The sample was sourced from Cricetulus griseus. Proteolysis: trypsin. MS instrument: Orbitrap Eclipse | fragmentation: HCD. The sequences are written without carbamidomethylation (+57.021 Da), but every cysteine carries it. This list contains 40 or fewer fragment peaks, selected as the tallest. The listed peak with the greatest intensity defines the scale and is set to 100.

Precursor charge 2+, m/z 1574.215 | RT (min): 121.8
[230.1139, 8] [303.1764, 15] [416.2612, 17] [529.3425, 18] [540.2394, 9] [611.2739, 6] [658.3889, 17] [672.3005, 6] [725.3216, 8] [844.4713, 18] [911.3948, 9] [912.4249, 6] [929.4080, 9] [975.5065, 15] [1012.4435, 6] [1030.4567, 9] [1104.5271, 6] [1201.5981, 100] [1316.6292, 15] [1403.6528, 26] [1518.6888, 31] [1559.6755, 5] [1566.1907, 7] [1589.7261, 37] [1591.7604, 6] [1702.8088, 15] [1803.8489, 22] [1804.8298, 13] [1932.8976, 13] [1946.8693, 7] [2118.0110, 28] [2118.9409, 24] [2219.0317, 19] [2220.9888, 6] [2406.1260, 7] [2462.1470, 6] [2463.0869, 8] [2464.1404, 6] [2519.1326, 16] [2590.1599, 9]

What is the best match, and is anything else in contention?
TQAGEAAGGWTGQETLADSDPEMWELLQR [almost certain]

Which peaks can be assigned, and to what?
303.18: y2 +QR, 416.26: y3 +L, 529.34: y4 +L, 658.39: y5 +E, 844.47: y6 +W, 975.51: y7 +M, 1201.60: y9 +PE, 1316.63: y10 +D, 1403.65: y11 +S, 1518.69: y12 +D, 1589.73: y13 +A, 1702.81: y14 +L, 1803.85: y15 +T, 1932.90: y16 +E, 2118.01: y18 +GQ, 2219.03: y19 +T, 2462.15: y21 +GW, 2519.13: y22 +G, 2590.16: y23 +A, 230.11: b2 +TQ, 929.41: b10, 1030.46: b11 +T, 540.24: b6-H2O, 611.27: b7-H2O, 725.32: b9-H2O, 911.39: b10-H2O, 1012.44: b11-H2O